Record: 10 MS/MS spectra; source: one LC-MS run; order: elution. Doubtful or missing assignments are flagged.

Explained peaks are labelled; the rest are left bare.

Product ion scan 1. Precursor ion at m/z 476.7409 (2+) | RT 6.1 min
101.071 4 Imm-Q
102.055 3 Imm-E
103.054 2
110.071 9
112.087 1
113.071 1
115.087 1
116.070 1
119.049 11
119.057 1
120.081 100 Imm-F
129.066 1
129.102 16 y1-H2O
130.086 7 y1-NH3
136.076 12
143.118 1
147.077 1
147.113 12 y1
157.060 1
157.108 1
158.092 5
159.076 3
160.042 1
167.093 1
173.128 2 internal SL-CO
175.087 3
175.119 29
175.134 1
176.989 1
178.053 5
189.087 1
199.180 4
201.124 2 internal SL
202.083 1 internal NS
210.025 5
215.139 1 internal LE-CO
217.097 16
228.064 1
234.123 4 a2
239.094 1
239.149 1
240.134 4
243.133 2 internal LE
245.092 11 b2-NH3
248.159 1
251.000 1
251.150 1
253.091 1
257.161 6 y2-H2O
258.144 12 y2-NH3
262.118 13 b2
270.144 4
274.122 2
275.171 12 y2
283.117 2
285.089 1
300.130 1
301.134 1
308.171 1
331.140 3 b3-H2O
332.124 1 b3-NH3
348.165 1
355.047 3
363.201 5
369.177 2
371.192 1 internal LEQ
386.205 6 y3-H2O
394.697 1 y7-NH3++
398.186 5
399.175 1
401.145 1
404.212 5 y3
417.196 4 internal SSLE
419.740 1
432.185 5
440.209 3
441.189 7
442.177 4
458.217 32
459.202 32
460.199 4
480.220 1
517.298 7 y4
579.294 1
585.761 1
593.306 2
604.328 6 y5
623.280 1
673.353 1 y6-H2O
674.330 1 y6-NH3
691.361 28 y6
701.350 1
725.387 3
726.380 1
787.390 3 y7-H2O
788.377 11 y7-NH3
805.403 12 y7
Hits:
- FNSSLEQK (prob. 0.99)

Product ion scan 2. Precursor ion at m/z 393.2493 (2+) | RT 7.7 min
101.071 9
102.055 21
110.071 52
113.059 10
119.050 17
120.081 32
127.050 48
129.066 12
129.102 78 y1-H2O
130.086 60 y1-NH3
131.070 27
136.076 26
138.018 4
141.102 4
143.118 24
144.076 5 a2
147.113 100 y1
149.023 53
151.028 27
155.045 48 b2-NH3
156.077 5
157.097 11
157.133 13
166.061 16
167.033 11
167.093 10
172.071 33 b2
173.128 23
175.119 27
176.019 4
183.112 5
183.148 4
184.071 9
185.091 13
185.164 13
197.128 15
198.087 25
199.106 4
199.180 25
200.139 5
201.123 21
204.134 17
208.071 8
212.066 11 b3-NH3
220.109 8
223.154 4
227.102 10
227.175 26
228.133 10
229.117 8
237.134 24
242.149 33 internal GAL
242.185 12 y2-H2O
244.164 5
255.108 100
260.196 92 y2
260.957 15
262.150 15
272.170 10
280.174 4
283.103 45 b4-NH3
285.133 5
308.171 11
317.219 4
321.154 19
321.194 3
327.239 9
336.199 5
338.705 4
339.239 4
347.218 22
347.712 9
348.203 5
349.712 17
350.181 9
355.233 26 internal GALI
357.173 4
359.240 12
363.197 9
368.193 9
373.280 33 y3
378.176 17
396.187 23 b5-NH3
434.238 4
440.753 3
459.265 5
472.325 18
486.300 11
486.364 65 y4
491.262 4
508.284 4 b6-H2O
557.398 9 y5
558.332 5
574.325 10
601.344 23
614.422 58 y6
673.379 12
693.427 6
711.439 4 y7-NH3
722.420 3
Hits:
- GNGALIIK (prob. 0.90)

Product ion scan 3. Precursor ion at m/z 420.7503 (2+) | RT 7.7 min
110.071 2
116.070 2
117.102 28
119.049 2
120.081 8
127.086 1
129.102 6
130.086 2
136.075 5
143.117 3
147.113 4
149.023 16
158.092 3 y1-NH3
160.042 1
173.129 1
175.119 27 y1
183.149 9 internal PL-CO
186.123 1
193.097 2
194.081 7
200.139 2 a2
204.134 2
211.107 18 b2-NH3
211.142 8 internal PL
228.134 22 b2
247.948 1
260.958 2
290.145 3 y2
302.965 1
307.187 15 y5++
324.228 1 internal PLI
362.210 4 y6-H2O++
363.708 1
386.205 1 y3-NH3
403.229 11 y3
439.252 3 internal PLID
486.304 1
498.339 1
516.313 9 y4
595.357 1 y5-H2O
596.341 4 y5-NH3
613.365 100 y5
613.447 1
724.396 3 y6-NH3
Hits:
- VQPLIDR (prob. 0.95)

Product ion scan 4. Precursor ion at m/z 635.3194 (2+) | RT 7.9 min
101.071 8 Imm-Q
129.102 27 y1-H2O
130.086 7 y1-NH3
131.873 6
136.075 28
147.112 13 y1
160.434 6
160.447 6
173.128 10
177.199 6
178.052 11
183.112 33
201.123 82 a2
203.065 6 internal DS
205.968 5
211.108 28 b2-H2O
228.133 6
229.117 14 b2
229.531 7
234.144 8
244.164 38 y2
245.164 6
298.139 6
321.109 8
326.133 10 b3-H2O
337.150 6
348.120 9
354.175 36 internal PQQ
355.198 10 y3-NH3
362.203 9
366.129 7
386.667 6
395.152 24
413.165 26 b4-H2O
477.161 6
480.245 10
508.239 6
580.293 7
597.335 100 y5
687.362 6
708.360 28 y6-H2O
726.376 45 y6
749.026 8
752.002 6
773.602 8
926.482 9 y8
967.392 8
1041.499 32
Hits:
- EVDSIEPQQPK (prob. 0.98)

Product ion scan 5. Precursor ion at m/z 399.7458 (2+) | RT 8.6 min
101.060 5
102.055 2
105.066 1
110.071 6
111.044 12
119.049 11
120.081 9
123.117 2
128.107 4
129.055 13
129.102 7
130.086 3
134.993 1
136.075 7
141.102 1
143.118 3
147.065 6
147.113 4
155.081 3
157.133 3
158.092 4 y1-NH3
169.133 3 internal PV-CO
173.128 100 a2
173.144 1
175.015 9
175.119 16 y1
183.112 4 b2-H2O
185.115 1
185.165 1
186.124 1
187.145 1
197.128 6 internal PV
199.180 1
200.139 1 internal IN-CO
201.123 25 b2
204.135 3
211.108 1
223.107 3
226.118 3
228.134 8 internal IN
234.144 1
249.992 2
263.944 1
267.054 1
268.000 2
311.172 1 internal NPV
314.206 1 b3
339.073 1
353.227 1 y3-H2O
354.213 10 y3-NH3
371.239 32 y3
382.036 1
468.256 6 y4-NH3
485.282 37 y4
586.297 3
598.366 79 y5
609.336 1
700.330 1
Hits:
- SIINPVR (prob. 0.70)

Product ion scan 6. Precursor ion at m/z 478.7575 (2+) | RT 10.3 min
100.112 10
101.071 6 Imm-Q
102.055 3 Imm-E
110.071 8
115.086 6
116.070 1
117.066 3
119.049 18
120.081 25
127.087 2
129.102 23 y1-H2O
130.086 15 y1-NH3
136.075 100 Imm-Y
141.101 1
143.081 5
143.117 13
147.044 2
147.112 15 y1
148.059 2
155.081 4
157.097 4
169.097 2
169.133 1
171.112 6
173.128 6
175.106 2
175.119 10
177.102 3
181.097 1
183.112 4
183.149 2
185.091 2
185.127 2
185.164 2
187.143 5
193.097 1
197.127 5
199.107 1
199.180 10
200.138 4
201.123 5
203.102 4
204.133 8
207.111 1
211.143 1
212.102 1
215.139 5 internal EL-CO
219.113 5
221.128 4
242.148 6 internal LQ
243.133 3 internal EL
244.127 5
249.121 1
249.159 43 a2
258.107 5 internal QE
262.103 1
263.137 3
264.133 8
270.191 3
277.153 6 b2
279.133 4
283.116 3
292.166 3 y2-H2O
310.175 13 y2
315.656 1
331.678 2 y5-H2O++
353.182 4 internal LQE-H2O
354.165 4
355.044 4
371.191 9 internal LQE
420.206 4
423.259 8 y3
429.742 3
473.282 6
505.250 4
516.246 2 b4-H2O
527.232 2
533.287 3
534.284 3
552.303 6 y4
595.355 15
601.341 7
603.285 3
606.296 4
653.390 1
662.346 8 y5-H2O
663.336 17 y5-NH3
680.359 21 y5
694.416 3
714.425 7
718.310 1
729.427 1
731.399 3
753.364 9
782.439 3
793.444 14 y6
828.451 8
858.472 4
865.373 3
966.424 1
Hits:
- YLQELYK (prob. 0.95)

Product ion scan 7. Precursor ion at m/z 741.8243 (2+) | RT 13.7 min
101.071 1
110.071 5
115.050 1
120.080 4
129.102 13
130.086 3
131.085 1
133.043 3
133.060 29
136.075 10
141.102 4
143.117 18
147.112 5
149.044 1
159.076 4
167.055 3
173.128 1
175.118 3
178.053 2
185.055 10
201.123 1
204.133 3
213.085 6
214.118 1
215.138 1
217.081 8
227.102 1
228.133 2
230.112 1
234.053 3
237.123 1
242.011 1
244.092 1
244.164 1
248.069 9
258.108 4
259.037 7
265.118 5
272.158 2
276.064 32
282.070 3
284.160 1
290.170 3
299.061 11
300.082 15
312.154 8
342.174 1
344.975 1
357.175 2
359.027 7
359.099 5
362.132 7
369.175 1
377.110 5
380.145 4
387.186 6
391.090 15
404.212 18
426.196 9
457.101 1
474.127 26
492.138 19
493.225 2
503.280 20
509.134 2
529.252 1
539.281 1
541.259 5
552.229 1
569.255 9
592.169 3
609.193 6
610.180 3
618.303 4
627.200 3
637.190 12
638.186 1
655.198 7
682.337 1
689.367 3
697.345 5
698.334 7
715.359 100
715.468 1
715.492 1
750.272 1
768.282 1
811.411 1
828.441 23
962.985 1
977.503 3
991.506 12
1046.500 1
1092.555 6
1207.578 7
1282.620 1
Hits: no peptide assigned

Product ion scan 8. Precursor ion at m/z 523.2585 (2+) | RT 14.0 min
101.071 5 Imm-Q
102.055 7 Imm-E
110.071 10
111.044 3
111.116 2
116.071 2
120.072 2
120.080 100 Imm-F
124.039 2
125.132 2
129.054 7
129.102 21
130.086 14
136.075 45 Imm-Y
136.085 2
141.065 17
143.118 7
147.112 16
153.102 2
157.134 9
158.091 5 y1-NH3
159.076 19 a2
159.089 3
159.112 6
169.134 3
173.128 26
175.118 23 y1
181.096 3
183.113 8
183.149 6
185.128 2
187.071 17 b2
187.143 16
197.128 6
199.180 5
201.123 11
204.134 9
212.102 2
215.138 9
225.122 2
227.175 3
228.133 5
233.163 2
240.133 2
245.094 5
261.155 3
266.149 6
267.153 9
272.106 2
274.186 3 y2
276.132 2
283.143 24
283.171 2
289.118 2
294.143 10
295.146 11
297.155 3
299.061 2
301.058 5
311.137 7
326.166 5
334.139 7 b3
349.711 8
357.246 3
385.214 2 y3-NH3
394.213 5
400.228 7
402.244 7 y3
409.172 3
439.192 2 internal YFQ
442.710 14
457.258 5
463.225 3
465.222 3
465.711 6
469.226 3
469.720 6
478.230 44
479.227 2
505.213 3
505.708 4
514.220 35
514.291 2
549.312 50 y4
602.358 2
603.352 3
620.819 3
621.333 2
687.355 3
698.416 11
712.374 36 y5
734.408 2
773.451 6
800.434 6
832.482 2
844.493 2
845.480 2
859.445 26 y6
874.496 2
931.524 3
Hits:
- GEFYFQVR (prob. 0.90)

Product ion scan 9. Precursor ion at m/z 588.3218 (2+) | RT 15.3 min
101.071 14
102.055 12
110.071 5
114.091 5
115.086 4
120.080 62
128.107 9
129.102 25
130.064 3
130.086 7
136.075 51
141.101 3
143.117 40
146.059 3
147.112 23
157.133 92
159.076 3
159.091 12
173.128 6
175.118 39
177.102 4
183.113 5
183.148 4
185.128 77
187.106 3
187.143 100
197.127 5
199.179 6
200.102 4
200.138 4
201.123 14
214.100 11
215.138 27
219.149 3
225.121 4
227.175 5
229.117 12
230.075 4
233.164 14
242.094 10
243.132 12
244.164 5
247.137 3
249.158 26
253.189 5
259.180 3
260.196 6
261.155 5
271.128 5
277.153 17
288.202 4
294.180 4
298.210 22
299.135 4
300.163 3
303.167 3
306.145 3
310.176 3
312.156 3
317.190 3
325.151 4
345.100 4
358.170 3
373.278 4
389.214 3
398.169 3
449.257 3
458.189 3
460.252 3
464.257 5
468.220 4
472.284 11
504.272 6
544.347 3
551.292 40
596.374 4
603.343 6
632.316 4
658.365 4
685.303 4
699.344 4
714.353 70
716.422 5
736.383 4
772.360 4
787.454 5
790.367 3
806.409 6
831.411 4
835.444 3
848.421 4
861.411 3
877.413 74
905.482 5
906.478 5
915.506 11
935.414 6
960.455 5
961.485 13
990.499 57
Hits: no confident match

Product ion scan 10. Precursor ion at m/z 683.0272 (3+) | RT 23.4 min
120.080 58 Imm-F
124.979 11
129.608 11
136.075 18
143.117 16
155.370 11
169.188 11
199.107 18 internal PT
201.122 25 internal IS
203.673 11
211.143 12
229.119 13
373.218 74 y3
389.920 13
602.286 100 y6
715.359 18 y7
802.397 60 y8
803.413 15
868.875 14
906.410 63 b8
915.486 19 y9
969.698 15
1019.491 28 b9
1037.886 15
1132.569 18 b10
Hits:
- FSDKDLEALLISIGGDPTR (prob. 0.90)

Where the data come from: Species listed for the study: Dictyostelium discoideum and Salmonella enterica subsp. enterica serovar Typhimurium str. 14028S. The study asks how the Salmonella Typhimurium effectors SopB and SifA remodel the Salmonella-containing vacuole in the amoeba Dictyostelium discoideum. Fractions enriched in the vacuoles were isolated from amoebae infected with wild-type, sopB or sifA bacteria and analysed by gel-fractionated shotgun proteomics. Experimental condition: fraction: gel slice 3. Digested with trypsin. Acquired on Q Exactive with HCD.